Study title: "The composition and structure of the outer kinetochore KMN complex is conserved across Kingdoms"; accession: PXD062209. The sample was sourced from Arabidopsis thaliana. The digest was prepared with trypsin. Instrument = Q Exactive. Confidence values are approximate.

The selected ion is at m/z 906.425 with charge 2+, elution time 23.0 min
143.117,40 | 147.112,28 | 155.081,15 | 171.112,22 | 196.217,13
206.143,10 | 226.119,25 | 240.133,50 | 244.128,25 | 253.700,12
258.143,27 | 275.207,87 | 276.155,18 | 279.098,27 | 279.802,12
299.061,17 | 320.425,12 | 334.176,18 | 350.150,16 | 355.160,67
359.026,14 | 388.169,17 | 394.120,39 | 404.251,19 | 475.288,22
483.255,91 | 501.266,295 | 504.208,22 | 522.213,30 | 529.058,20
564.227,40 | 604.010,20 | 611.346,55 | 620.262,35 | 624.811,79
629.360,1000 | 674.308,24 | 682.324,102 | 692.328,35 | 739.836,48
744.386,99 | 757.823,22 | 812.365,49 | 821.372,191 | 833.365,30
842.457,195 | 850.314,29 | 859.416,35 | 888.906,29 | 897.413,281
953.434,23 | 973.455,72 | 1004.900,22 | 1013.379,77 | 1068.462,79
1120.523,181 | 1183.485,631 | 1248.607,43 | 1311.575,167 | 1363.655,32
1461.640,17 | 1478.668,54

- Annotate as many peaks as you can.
  y1 = 147.11, y2 = 275.21, y3 = 404.25, y4 = 475.29, y6 = 629.36, y7 = 744.39, y8 = 859.42, y9 = 973.46, y10 = 1120.52, y11 = 1248.61, y11^2 = 624.81, y12 = 1363.66, y12^2 = 682.32, y13 = 1478.67, y13^2 = 739.84, y14^2 = 821.37, b2 = 171.11, b3 = 334.18, b5 = 564.23, b6 = 692.33, b8 = 953.43, b9 = 1068.46, b10 = 1183.49, b15^2 = 833.37, y6-H2O = 611.35, y13-NH3 = 1461.64, y14-H2O^2 = 812.37, b6-H2O = 674.31, a2 = 143.12, parent-H2O^2 = 897.41, int PG = 155.08, int PGA = 226.12, int EK-H2O = 240.13, int DK = 244.13, int EK = 258.14, int YD = 279.10, int PGAE = 355.16, int YDD = 394.12, int PGAEK = 483.26

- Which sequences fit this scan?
  GIYDDKFNDDPGAEKK
Confidence: 99%
Lower-ranked matches: n/a

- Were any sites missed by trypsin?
  2, after K6 and K15.